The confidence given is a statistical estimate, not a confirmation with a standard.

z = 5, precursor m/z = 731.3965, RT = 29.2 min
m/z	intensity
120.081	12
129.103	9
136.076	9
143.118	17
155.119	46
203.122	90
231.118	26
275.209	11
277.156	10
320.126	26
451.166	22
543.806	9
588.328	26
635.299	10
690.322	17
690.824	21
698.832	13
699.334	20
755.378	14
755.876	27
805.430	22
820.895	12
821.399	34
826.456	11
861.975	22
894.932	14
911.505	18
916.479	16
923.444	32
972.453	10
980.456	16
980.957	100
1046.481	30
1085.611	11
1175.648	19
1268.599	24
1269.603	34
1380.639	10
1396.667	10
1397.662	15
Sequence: AVFVVDRNGTITHAQIVPEVTTEPDYAGAIAAAKK
Est. probability: 60%
Next best: none in contention
Neutral mass: 3651.946 Da
Ion assignments:
120.081 → Imm-F
129.103 → y1-H2O
136.076 → Imm-Y
143.118 → a2
275.209 → y2
588.328 → y12++
805.430 → b15++
861.975 → b16++
911.505 → b17++
916.479 → y18++
1175.648 → y12

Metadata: Species listed for the study: Nitratidesulfovibrio vulgaris str. Hildenborough and Methanococcus maripaludis S2. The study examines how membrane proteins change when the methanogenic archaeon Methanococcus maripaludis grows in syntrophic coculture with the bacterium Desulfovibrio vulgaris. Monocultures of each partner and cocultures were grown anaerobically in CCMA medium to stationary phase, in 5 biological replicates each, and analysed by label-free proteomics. Sample conditions: material: whole cells; medium: CCMA medium, anaerobic, 37 °C; time: stationary phase. Digest: trypsin. Recorded with HCD fragmentation (instrument: Orbitrap Exploris 480).